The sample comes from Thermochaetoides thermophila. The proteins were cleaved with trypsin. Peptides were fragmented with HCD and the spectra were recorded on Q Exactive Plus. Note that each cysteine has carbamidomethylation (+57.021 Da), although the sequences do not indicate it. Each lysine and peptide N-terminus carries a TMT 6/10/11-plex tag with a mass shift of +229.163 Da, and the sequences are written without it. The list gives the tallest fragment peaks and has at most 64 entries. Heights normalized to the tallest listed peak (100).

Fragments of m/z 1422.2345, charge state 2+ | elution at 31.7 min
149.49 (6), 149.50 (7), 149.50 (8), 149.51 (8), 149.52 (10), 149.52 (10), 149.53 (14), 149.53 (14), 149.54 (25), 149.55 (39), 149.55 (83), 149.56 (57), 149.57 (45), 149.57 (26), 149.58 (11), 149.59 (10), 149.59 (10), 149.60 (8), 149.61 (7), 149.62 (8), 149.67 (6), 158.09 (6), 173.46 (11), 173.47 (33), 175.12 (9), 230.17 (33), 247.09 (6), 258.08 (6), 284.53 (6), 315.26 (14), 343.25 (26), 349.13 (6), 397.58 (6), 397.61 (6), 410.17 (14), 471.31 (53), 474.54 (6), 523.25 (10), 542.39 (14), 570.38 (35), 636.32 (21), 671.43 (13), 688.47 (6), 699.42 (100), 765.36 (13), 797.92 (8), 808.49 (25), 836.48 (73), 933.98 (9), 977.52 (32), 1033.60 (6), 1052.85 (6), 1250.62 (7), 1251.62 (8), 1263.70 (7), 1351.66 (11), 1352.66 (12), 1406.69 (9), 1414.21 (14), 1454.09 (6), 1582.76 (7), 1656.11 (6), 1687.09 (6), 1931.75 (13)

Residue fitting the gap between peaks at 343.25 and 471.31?
The gap is 128.06, which matches glutamine (Q), residue mass 128.06.

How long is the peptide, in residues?
Residue count: 22.

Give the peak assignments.
175.12 y1+ | 636.32 y4+ | 765.36 y5+ | 977.52 y7+ | 1250.62 y10+ | 1351.66 y11+ | 343.25 b1+ | 471.31 b2+ | 570.38 b3+ | 699.42 b4+ | 836.48 b5+ | 933.98 b15++ | 158.09 y1-NH3+ | 315.26 a1+ | 542.39 a3+ | 671.43 a4+ | 808.49 a5+ | 230.17 whole tag | 1251.62 y10+ 13C | 1352.66 y11+ 13C

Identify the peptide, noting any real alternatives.
LQVEHPVTEMVTGTDLVEWQFR
Estimated probability: 0.99
Lower-ranked matches: -

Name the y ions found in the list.
y1, y4, y5, y7, y10 and y11.

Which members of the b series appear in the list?
b1, b2, b3, b4, b5 and b15.

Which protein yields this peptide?
Acetyl-CoA hydrolase (CTHT_0015140, G0S1X1, Chaetomium thermophilum), residues 986 to 1007.

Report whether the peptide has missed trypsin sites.
Zero.